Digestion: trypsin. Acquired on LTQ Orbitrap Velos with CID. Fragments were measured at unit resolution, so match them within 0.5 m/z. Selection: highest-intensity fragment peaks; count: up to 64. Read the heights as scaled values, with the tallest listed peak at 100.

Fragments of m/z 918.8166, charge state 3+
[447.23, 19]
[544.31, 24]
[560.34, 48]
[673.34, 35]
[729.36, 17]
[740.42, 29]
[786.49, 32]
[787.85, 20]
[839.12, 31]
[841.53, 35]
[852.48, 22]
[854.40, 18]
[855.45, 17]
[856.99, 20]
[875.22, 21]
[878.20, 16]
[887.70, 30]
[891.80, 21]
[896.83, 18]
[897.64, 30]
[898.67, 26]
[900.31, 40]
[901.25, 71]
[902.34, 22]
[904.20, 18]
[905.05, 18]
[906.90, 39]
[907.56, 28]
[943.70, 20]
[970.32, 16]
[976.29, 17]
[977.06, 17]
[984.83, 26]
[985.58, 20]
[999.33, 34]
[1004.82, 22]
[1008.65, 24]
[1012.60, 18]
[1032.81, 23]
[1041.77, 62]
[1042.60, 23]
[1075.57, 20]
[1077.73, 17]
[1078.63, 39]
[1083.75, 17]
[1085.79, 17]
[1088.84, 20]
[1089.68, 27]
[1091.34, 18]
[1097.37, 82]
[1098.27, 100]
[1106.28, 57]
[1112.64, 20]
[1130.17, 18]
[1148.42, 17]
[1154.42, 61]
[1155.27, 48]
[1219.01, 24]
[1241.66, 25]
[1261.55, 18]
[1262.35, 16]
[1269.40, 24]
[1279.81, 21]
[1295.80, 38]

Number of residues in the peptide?
26 residues long.

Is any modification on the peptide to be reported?
Negative.

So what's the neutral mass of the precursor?
2753.428 Da, the result of (m/z minus 1.00728) times 3.

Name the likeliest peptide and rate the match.
LTSGGQPVTGTIESFNSYEILLQTAK
Certainty: 90%

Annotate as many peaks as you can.
447.23 y4+; 560.34 y5+; 673.34 y6+; 786.49 y7+; 1078.63 y9+; 1279.81 y11+; 1106.28 y20++; 544.31 b6+; 740.42 b8+; 841.53 b9+; 1112.64 b12+; 1241.66 b13+; 839.12 b17++; 1041.77 b20++; 1098.27 b21++; 1154.42 b22++; 1269.40 b24++; 729.36 b15-H2O++; 1295.80 b25-H2O++